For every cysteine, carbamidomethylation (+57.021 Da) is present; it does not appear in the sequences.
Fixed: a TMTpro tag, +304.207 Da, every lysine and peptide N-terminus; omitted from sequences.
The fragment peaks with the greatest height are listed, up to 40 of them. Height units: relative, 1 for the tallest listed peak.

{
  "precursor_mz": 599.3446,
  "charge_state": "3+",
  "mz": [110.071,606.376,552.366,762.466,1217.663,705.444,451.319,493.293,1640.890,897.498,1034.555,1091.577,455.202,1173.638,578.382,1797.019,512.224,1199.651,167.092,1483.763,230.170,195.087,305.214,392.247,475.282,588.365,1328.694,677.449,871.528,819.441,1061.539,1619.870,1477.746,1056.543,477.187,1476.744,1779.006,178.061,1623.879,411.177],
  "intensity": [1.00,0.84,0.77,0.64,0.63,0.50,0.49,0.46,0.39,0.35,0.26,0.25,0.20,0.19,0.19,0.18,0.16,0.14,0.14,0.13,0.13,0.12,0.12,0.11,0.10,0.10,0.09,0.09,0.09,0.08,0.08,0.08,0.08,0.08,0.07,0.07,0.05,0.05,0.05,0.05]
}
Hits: {"STLVGHDT(-h2o)FTK": "likely", "STLVGHD(-h2o)TFTK": "unlikely"}
The fragments leave the site open.
Neutral mass: 1795.012 Da
Identified fragments (best match):
110.07 imm H
606.38 b3
552.37 y2
762.47 b5
705.44 b4
451.32 y1
493.29 b2
897.50 y5
1034.56 y6
1091.58 y7
578.38 a3
167.09 internal GH-CO
195.09 internal GH
305.21 whole tag
392.25 b1
475.28 b2-H2O
588.37 b3-H2O
677.45 a4

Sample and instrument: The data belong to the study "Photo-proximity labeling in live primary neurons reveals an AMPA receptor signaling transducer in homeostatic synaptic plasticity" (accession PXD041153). Biological source: Rattus norvegicus. Experimental condition: material: primary neurons. For digestion, trypsin was used. Instrument: Orbitrap Exploris 480. Peaks come from MaxQuant's processed lists, in which most multiply charged fragments are given as 1+.